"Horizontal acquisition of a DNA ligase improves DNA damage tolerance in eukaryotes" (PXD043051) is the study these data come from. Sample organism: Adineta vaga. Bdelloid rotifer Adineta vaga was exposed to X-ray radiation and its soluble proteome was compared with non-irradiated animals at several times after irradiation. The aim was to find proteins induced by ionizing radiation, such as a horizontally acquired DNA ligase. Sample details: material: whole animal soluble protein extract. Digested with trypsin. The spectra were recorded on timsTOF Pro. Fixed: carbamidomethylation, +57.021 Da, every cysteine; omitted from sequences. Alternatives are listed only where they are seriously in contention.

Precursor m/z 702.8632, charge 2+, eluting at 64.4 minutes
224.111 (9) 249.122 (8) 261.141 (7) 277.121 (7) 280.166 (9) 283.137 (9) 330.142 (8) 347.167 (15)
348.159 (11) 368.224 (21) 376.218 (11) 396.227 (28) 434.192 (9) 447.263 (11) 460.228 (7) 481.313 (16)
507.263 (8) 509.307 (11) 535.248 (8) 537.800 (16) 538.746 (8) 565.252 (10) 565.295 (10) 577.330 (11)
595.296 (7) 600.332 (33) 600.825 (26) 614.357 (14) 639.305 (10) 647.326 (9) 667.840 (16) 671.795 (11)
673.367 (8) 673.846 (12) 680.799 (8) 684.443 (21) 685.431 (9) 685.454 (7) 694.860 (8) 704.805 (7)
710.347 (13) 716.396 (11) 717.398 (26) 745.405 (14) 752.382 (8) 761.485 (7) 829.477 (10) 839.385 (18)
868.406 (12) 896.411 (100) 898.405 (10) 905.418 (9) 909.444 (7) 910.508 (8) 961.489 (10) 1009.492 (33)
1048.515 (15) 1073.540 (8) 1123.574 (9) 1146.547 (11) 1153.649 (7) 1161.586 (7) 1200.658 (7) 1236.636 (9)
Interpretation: APNLIGEYLSGDR, firm
Mods: none
Theoretical neutral mass: 1403.7045 Da
Precursor error: +5.2 ppm
Explained intensity: 32%
Bonds covered: 8 of 12
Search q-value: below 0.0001
Precursor neutral mass: 1403.712 Da
Residues whose order the peaks leave open: A1-P2, Y8-L9, G11-R13
Assignments: 283.14: b3, 330.14: y3-NH3, 347.17: y3, 396.23: b4, 434.19: y4, 481.31: a5, 509.31: b5, 710.35: y6, 839.39: y7, 896.41: y8, 1009.49: y9, 1236.64: y11